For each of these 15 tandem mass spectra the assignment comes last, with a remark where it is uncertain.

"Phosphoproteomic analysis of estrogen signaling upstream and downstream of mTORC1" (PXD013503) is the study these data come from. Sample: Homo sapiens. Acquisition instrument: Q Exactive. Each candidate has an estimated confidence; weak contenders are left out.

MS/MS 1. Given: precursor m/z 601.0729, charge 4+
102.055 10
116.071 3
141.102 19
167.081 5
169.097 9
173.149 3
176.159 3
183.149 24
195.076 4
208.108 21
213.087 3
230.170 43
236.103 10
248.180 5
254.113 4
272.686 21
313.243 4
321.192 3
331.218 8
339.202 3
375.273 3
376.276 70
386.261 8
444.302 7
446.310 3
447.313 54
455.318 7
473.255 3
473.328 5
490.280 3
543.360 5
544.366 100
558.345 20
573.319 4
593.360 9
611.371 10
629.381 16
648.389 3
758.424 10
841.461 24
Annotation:
mz,ion
102.06,immonium E
141.10,int. PA-CO
169.10,int. PA
230.17,intact tag
272.69,y3++
331.22,b1
376.28,y1
444.30,b2
447.31,y2
455.32,int. PK(+229.16)
544.37,y3
558.35,b3
611.37,b4-H2O
629.38,b4
648.39,b8-H3PO4++
758.42,b5
841.46,b6-H3PO4
Leading candidate: (+229.16)-TLNAET(+79.97)PK(+229.16)SS(+79.97)PLPAK(+229.16) 80%; (+229.16)-TLNAET(+79.97)PK(+229.16)S(+79.97)SPLPAK(+229.16) 15%; (+229.16)-TLNAETPK(+229.16)S(+79.97)S(+79.97)PLPAK(+229.16) 5%
Protein: 7SK snRNA methylphosphate capping enzyme (MEPCE, Q7L2J0)

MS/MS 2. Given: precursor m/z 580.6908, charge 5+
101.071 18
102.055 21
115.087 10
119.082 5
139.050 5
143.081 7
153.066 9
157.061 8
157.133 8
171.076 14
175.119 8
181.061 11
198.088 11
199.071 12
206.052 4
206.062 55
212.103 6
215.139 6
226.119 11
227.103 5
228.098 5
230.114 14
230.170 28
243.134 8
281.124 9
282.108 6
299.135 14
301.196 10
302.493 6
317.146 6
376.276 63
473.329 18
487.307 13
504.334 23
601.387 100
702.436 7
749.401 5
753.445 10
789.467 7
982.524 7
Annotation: no ion series assigned
Leading candidate: unknown

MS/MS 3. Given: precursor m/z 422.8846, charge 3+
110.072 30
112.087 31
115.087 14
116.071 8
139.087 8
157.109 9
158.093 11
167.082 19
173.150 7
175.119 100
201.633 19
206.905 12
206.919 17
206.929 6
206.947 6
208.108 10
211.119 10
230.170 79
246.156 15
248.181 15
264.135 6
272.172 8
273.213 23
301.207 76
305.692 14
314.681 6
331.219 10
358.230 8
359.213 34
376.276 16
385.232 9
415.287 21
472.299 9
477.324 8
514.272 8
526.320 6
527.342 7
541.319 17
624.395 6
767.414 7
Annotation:
mz,ion
112.09,immonium R-NH3
157.11,y1-H2O
158.09,y1-NH3
175.12,y1
201.63,y3++
230.17,intact tag
314.68,y5++
331.22,y2
359.21,b1
385.23,y3-NH3
472.30,b2
514.27,y4-NH3
541.32,b3-H3PO4
767.41,b5-H3PO4
Leading candidate: (+229.16)-ELS(+79.97)PEARR 99%
Matched intensity: 48%
Protein: Coiled-coil domain-containing protein 167 (CCDC167, Q9P0B6)
Residues whose order the peaks leave open: P4-E5

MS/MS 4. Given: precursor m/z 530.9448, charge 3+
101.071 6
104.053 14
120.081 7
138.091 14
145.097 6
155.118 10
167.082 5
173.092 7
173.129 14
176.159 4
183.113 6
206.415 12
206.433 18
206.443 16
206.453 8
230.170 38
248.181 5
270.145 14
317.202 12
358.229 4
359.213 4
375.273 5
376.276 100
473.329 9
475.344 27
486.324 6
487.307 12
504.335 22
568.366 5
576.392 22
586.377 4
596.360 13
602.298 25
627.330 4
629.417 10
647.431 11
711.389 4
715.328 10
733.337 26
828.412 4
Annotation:
mz,ion
104.05,immonium M
145.10,int. AT-CO
173.09,int. AT
230.17,intact tag
359.21,b1
376.28,y1
475.34,y2
576.39,y3
602.30,b4-H3PO4
629.42,y4-H2O
647.43,y4
733.34,b5-H3PO4
Leading candidate: (+229.16)-ESSS(+79.97)MLATVK(+229.16) 40%; (+229.16)-ESS(+79.97)SMLATVK(+229.16) 30%; (+229.16)-ES(+79.97)SSMLATVK(+229.16) 30%
Protein: Protein ITPRID2 (ITPRID2, P28290)

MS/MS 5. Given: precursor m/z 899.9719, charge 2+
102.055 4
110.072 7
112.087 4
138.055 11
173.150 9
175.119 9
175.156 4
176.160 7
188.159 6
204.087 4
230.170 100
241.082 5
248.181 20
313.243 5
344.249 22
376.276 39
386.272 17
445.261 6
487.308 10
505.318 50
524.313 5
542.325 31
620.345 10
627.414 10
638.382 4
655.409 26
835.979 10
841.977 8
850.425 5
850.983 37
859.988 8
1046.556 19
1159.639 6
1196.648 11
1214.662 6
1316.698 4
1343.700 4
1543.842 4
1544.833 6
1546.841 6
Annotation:
mz,ion
102.06,immonium E
112.09,immonium R-NH3
230.17,intact tag
376.28,y1
386.27,b1
487.31,y2-H2O
505.32,y2
542.33,b3-H3PO4
620.35,y3
655.41,b4-H3PO4
850.98,precursor-H3PO4++
1046.56,y7
1159.64,y8
1196.65,b9-H3PO4
Leading candidate: (+229.16)-RSS(+79.97)LPVTEDEK(+229.16) 75%; (+229.16)-RS(+79.97)SLPVTEDEK(+229.16) 25%
Protein: AT-rich interactive domain-containing protein 4A (ARID4A, P29374)

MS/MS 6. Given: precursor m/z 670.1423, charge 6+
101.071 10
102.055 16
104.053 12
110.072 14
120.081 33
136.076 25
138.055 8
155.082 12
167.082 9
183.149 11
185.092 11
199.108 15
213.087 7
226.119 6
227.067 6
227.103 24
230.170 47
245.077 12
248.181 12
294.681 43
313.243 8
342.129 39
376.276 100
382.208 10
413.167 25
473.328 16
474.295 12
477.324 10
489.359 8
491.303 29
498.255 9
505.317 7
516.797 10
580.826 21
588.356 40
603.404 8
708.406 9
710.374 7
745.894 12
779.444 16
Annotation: no ion series assigned
Leading candidate: unassigned

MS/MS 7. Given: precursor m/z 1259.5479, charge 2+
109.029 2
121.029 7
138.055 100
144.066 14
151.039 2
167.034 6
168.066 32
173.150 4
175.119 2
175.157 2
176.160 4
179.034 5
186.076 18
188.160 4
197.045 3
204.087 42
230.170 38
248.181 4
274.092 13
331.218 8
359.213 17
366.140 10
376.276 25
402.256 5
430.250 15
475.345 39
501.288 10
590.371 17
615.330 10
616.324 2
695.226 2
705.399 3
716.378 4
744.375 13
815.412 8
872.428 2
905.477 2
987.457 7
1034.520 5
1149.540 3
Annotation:
mz,ion
230.17,intact tag
331.22,a1
359.21,b1
376.28,y1
402.26,a2
430.25,b2
475.35,y2
501.29,b3
590.37,y3
615.33,b4
616.32,b4 M+1
705.40,y4
716.38,a5
744.38,b5
815.41,b6
872.43,b7
905.48,y6
987.46,b8
1034.52,y7
1149.54,y8
Leading candidate: (+229.16)-EAANEAGDS(+79.97)SQDEAEDDVK(+229.16) 60%; (+229.16)-EAANEAGDSS(+79.97)QDEAEDDVK(+229.16) 40%
Protein: DNA-directed RNA polymerase III subunit RPC5 (POLR3E, Q9NVU0)

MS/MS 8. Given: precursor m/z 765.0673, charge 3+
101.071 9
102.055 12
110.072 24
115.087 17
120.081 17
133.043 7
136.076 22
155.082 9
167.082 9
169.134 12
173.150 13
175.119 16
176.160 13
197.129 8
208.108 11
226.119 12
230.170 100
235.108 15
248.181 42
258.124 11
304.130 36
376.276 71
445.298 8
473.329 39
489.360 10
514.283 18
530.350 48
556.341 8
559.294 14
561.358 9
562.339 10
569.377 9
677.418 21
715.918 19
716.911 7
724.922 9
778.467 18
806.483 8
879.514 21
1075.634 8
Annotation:
mz,ion
110.07,immonium H
120.08,immonium F
133.04,immonium C(cam)
230.17,intact tag
376.28,y1
473.33,y2
530.35,y3
556.34,b3-H3PO4
677.42,y4
778.47,y5
806.48,b5-H3PO4
879.51,y6
1075.63,y8
Leading candidate: (+229.16)-TRS(+79.97)LHGPC(+57.02)PVTTFGPK(+229.16) 65%; (+229.16)-T(+79.97)RSLHGPC(+57.02)PVTTFGPK(+229.16) 35%
Protein: NAD kinase (NADK, O95544)

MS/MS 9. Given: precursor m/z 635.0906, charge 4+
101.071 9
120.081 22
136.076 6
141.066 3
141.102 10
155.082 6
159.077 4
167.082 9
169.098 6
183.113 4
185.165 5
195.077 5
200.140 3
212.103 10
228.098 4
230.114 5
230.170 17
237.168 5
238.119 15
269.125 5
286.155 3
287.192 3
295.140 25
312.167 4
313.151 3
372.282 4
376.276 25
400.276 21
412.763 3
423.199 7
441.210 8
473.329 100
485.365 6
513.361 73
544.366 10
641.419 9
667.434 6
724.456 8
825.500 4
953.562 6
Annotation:
mz,ion
101.07,immonium Q
120.08,immonium F
141.07,int. GT-H2O
141.10,int. PA-CO
155.08,int. PG
159.08,int. GT
169.10,int. PA
212.10,int. PGG
230.11,int. TQ
230.17,intact tag
237.17,y2++
287.19,b1
313.15,int. PGGT
372.28,a2
376.28,y1
400.28,b2
441.21,int. PGGTQ
473.33,y2
485.37,a3
513.36,b3
544.37,y3
641.42,y4
667.43,b5
724.46,b6
825.50,b7
953.56,b8
Leading candidate: (+229.16)-GLLPGGTQVLDGTSGFS(+79.97)PAPK(+229.16) 80%; (+229.16)-GLLPGGTQVLDGTS(+79.97)GFSPAPK(+229.16) 10%; (+229.16)-GLLPGGTQVLDGT(+79.97)SGFSPAPK(+229.16) 5%
Protein: Cyclin-L2 (CCNL2, Q96S94)

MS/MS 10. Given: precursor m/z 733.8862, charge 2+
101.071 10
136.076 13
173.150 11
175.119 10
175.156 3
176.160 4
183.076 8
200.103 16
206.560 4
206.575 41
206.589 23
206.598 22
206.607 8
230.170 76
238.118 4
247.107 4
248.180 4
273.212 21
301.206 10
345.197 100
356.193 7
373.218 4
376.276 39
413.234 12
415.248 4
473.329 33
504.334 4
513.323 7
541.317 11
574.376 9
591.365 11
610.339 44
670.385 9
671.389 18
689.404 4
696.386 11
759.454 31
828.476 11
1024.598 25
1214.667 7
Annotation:
mz,ion
101.07,immonium Q
230.17,intact tag
345.20,b1
376.28,y1
504.33,y2
513.32,a3
541.32,b3
591.37,y3
610.34,b4-H3PO4
759.45,y5
828.48,y6-H3PO4
1024.60,y8-H3PO4
Leading candidate: (+229.16)-DPVS(+79.97)PASQK(+229.16) 99%
Matched intensity: 53%
Protein: TP53-binding protein 1 (TP53BP1, Q12888)
Residues whose order the peaks leave open: P2-V3, P5-A6

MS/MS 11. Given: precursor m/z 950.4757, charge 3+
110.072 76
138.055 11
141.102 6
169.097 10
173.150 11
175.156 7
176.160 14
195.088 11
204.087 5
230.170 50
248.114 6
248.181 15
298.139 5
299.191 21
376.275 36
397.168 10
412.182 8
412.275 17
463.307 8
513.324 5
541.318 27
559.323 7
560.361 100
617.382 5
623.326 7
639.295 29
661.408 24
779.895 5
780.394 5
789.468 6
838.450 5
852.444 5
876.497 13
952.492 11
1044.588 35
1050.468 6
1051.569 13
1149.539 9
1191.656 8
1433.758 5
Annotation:
mz,ion
110.07,immonium H
141.10,int. PA-CO
169.10,int. PA
195.09,int. HG
230.17,intact tag
298.14,int. EPA
376.28,y1
397.17,b1
412.18,int. PAEN
412.28,b2-H3PO4
463.31,y2
541.32,b3-H3PO4
560.36,y3
623.33,b10-H3PO4++
639.30,b3
661.41,y4
779.90,b15-H3PO4++
780.39,b15-H3PO4++ M+1
789.47,y5
838.45,b6-H3PO4
876.50,y6
952.49,b7-H3PO4
1044.59,y8
1050.47,b7
1051.57,b8-H3PO4
1149.54,b8
1191.66,y9
1433.76,y13
Leading candidate: (+229.16)-S(+79.97)LEPAENVHGAGGGAFPASQTPSK(+229.16) at M+2 99%
Matched intensity: 83%
Protein: Proto-oncogene tyrosine-protein kinase Src (SRC, P12931)
Residues whose order the peaks leave open: L2-E3, P4-N7, H9-A11, G12-A15, P17-A18

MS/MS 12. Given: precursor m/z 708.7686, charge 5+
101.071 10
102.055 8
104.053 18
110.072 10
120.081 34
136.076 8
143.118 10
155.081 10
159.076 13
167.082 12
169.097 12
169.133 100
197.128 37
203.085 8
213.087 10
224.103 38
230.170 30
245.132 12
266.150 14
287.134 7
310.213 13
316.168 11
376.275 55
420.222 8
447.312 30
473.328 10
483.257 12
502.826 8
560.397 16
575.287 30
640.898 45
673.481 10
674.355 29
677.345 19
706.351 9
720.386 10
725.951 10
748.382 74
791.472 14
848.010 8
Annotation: no ion series assigned
Leading candidate: no peptide assigned

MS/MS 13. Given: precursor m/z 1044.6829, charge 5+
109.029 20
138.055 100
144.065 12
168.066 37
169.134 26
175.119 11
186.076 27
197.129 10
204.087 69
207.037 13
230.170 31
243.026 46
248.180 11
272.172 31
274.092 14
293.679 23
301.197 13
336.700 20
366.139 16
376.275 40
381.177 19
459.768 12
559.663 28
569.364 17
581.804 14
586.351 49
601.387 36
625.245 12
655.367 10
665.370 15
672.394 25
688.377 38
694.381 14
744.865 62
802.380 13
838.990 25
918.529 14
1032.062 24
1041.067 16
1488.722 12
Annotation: no ion series assigned
Leading candidate: unassigned

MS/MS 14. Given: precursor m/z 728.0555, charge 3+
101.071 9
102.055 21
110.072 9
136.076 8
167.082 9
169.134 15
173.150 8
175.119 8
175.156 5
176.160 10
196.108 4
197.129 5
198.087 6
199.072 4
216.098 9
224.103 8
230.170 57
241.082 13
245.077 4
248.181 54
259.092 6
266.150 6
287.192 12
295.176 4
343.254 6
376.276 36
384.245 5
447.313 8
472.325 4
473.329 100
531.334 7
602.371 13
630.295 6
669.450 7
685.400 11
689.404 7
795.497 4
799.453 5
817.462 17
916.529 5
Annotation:
mz,ion
101.07,immonium Q
198.09,int. GTG-H2O
216.10,int. GTG
230.17,intact tag
343.25,b1
376.28,y1
473.33,y2
531.33,b3
602.37,b4
669.45,y4
689.40,b5
795.50,y6-H3PO4
799.45,b6-H2O
817.46,b6
916.53,b7
Leading candidate: (+229.16)-ISTASQVSQGTGS(+79.97)PVPK(+229.16) 90%; (+229.16)-ISTASQVS(+79.97)QGTGSPVPK(+229.16) 5%
Matched intensity: 54%
Protein: YEATS domain-containing protein 2 (YEATS2, Q9ULM3)
Residues whose order the peaks leave open: S2-T3, S8-S13, P14-V15

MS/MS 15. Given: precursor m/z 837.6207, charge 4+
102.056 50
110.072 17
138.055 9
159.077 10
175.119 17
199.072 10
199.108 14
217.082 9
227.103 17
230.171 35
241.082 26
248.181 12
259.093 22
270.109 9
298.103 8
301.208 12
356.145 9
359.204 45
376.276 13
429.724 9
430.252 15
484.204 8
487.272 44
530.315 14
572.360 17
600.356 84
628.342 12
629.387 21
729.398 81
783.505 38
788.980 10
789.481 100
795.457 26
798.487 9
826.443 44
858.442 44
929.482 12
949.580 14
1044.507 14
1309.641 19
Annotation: no ion series assigned
Leading candidate: no confident match